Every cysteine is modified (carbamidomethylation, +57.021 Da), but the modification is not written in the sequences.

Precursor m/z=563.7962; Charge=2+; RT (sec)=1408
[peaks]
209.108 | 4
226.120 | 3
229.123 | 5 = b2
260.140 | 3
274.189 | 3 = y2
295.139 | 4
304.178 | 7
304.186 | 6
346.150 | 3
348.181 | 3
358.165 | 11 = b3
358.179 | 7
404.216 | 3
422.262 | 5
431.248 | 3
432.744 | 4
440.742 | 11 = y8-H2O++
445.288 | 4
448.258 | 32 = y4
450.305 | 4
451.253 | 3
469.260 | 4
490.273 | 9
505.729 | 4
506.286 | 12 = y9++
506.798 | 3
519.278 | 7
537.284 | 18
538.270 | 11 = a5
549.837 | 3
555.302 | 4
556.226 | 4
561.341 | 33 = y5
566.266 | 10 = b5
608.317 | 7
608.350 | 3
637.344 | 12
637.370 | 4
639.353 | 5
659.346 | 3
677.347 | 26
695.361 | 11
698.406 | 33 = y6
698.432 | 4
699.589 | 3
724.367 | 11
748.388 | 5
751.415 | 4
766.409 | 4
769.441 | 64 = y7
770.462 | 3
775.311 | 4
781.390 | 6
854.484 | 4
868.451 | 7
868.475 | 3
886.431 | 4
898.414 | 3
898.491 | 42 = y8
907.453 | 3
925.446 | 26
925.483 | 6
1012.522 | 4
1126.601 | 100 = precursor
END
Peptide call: DIEAHISSVR
Confidence in the match: confident
Monoisotopic mass: 1125.5778 Da
Explained intensity: 55%
Neutral mass: 1125.578 Da

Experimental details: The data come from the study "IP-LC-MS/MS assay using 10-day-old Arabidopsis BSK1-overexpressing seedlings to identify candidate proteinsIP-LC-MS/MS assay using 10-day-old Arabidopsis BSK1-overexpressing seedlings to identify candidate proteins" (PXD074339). This one is from Arabidopsis thaliana. Experimental condition: material: seedlings; time: 10 days; extract: anti-GFP immunoprecipitation. Protease used: trypsin. The spectra come from timsTOF Pro, and fragmentation was by CID.